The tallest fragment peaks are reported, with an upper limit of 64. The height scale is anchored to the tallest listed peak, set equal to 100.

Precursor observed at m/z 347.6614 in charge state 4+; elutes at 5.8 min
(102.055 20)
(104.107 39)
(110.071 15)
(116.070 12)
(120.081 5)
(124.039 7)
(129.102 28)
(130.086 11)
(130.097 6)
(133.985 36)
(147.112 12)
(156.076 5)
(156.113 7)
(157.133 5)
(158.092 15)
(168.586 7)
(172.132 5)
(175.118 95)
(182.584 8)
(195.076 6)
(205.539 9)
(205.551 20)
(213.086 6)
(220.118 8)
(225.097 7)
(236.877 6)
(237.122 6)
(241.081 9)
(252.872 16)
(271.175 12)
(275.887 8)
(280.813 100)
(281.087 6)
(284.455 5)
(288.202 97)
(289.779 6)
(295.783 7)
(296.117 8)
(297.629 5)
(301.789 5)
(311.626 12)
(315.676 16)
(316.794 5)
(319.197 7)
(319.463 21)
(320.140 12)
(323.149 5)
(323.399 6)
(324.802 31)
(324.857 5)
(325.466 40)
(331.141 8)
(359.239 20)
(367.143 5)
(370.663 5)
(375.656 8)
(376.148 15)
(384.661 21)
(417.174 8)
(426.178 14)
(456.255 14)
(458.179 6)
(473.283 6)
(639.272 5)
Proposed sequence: KN[Deamidated]HEEEM[Oxidation]NALR
Confidence in the match: 95%
Chemical formula: C55H90N18O22S
Monoisotopic mass: 1386.6198 Da
Explained intensity: 39%
Cleavages seen: 6 of 10
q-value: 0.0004
Precursor neutral mass: 1386.616 Da
Peak identities: 102.06 immonium E, 110.07 immonium H, 158.09 y1-NH3, 175.12 y1, 182.58 b3-NH3^2, 271.18 y2-NH3, 288.20 y2, 311.63 b5-NH3^2, 320.14 b5^2, 359.24 y3, 375.66 b6-H2O^2, 376.15 b6-NH3^2, 384.66 b6^2, 456.26 y4-NH3, 458.18 b7^2, 473.28 y4, 639.27 b5

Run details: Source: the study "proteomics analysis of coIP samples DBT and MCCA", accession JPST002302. organism=Mus musculus. Recorded for this sample: treatment: anti-MCCA antibody pull-down. The protease here was trypsin. The instrument in this experiment was Q Exactive; ions were fragmented by HCD.